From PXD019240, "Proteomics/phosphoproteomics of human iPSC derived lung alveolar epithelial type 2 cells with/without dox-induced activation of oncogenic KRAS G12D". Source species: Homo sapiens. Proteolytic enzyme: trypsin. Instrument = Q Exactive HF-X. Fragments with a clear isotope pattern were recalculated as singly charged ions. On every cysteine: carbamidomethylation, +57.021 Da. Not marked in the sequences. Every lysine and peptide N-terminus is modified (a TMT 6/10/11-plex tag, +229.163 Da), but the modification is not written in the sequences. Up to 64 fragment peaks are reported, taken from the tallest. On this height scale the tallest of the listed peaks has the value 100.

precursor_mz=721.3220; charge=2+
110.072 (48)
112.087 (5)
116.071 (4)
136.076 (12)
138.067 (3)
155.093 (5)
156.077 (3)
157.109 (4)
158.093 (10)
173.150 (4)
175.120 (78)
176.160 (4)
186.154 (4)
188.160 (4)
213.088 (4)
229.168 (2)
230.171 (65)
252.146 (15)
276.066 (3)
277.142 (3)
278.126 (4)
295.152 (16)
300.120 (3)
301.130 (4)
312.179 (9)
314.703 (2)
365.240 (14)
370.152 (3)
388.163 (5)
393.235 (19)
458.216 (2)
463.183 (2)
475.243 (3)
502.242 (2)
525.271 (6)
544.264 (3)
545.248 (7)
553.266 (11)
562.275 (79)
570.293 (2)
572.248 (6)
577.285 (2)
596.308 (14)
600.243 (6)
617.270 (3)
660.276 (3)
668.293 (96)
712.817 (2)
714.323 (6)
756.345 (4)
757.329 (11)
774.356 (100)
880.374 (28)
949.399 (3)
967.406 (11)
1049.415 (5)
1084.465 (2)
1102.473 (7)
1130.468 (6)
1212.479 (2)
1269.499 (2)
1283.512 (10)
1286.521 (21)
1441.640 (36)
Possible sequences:
1. YCDPDSYHR | 99%
PTMs: only the fixed ones | Theoretical neutral mass: 1440.6295 Da | Error: -0.0 ppm | Explained intensity: 85% | Bonds covered: 7 of 8 | Source protein: Splicing factor U2AF 65 kDa subunit (U2AF2, P26368) | Location: 463-471 | Species: Homo sapiens | Observed mass: 1440.629 Da | Order taken from the database: P4-D5
Fragment matches: 110.072 immonium H, 112.087 immonium R-NH3, 136.076 immonium Y, 157.109 y1-H2O, 158.093 y1-NH3, 175.120 y1, 213.088 internal DP, 230.171 intact tag, 276.066 internal CD, 295.152 y2-NH3, 300.120 internal PDS, 301.130 internal YH, 312.179 y2, 365.240 a1, 370.152 internal SYH-H2O, 388.163 internal SYH, 393.235 b1, 458.216 y3-NH3, 463.183 internal PDSY, 475.243 y3, 525.271 a2, 544.264 y4-H2O, 545.248 y4-NH3, 553.266 b2, 562.275 y4, 600.243 internal PDSYH, 660.276 y5-NH3, 668.293 b3, 712.817 p-NH3^2+, 756.345 y6-H2O, 757.329 y6-NH3, 774.356 y6, 880.374 b5, 949.399 b6-H2O, 967.406 b6, 1049.415 y8, 1102.473 a7, 1130.468 b7, 1441.640 p